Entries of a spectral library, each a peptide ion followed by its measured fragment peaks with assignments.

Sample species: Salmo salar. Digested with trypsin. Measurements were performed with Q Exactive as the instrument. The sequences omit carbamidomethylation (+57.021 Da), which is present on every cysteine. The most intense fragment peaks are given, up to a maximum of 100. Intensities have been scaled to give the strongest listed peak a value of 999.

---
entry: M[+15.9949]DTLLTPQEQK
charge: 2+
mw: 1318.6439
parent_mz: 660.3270
productMz: [178.053, 199.072, 210.025, 226.118, 258.145, 263.069, 300.119, 301.130, 346.106, 355.161, 364.116, 386.204, 404.213, 414.208, 459.190, 477.200, 483.220, 514.264, 542.247, 569.813, 591.295, 612.302, 617.361, 629.324, 643.341, 686.341, 712.357, 730.374, 825.445, 843.457, 880.421, 956.535, 1057.570, 1106.450, 1124.445, 1125.439, 1126.443]
height: [128, 172, 210, 170, 170, 573, 102, 203, 292, 142, 258, 198, 92, 144, 93, 41, 121, 40, 34, 41, 31, 44, 124, 999, 37, 54, 131, 312, 48, 215, 37, 111, 52, 34, 38, 47, 96]
ann: [null, "b2-CH4SO", null, "int PQ", "y2-NH3", "b2", "b3-CH4SO", null, "b3-H2O", "int PQE", "b3", "y3-H2O", "y3", null, "b4-H2O", "b4", "int PQEQ", "y4-H2O", null, null, null, "y5-NH3", null, "y5", null, null, "y6-H2O", "y6", "y7-H2O", "y7", null, "y8", null, null, null, null, null]
Assignment confidence: firm

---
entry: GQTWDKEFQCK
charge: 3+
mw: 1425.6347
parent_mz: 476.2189
productMz: [152.035, 159.092, 169.061, 173.129, 186.088, 197.129, 209.104, 210.025, 219.150, 260.139, 266.162, 284.173, 288.135, 307.143, 310.176, 320.135, 327.652, 355.164, 371.176, 417.191, 418.173, 455.220, 461.212, 464.264, 468.211, 536.257, 560.273, 579.287, 582.270, 594.343, 632.384, 655.364, 663.812, 707.440, 708.434, 711.313, 753.330, 792.401, 820.510, 821.514, 839.412, 872.440, 889.456, 900.370, 937.410, 954.436, 981.425, 1026.511]
height: [218, 567, 426, 755, 360, 222, 155, 192, 269, 332, 101, 94, 130, 510, 242, 123, 56, 91, 191, 151, 313, 256, 371, 178, 321, 322, 404, 212, 376, 417, 226, 193, 136, 503, 999, 300, 116, 144, 183, 813, 197, 100, 950, 39, 47, 418, 95, 40]
ann: [null, "imm. W", "b2-NH3", null, "b2", null, null, null, null, null, null, null, null, "y2", null, null, null, null, null, "y3-H2O", "y3-NH3", null, null, null, null, null, null, null, "y4", null, null, null, null, null, null, "y5", null, null, null, null, "y6", null, null, null, "y7-NH3", "y7", null, null]
Assignment confidence: firm

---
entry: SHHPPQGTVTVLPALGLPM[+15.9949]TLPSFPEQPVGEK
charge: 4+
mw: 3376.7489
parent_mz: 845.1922
productMz: [153.102, 159.091, 167.081, 169.097, 173.092, 185.092, 201.123, 225.098, 230.114, 244.107, 245.095, 248.161, 264.133, 282.180, 302.116, 314.151, 318.147, 328.132, 333.176, 339.202, 346.142, 355.160, 358.149, 362.156, 371.212, 399.206, 412.692, 415.200, 424.291, 431.232, 441.215, 452.286, 459.228, 462.228, 471.232, 483.293, 503.748, 512.751, 515.763, 521.756, 529.297, 551.285, 557.293, 562.286, 565.367, 571.291, 607.806, 611.318, 613.833, 618.825, 627.832, 640.332, 649.341, 657.358, 663.346, 676.364, 682.355, 686.317, 711.879, 737.347, 748.803, 762.411, 768.422, 779.414, 786.398, 787.931, 796.929, 797.430, 824.381, 831.355, 836.911, 853.471, 883.451, 892.492, 893.506, 910.499, 936.905, 941.463, 945.412, 1001.959, 1017.532, 1024.492, 1030.525, 1042.507, 1068.500, 1117.550, 1123.560, 1141.574, 1196.583, 1197.595, 1214.604, 1217.600, 1224.451, 1254.660, 1377.532, 1378.543, 1395.782, 1535.831, 1608.815, 1705.937]
height: [46, 146, 62, 88, 58, 60, 51, 73, 44, 79, 284, 45, 87, 105, 62, 77, 61, 415, 92, 204, 297, 131, 75, 84, 60, 82, 76, 58, 148, 62, 131, 194, 95, 50, 119, 186, 54, 471, 52, 189, 438, 42, 52, 453, 39, 293, 109, 38, 44, 55, 350, 113, 46, 60, 71, 57, 41, 51, 125, 33, 32, 35, 74, 94, 40, 58, 287, 314, 45, 48, 49, 154, 534, 73, 97, 33, 40, 56, 349, 53, 32, 101, 134, 42, 36, 97, 60, 163, 42, 43, 999, 66, 43, 278, 71, 106, 44, 30, 35, 98]
ann: [null, null, "int PS-H2O", "int PA", null, "int PS", "int TV", "b2", null, null, "int PM[+15.9949]", null, null, "int LPA", null, null, null, "int PM[+15.9949]T-H2O", "y3", "int PALG", "int PM[+15.9949]T", "int PEQ", null, "b3", null, null, "b8-H2O^2", "int GLPM[+15.9949]", null, null, null, "int PALGL", "int LPM[+15.9949]T", "b9-H2O^2", "b9^2", null, null, "b10-H2O^2", "y9^2", "b10^2", "y5", "int PEQPV", null, "b11-H2O^2", null, "b11^2", "y11^2", null, null, "b12-H2O^2", "b12^2", "y6-NH3", null, "y6", null, "b13^2", null, "int PSFPEQ", "b14^2", null, null, null, "b15^2", null, "y7", "b16-H2O^2", "b16^2", "b16^2 iso1", "b8-H2O", null, "y15^2", "b17^2", "y8", null, null, null, null, "b9", null, null, "b20-NH3^2", "b10-H2O", "y9", "b10", null, "y10", "b11-H2O", "b11", "y11-H2O", "y11-H2O iso1", "y11", null, null, "b12", null, null, null, "b15", "y15-CH4SO", "b17"]
Assignment confidence: firm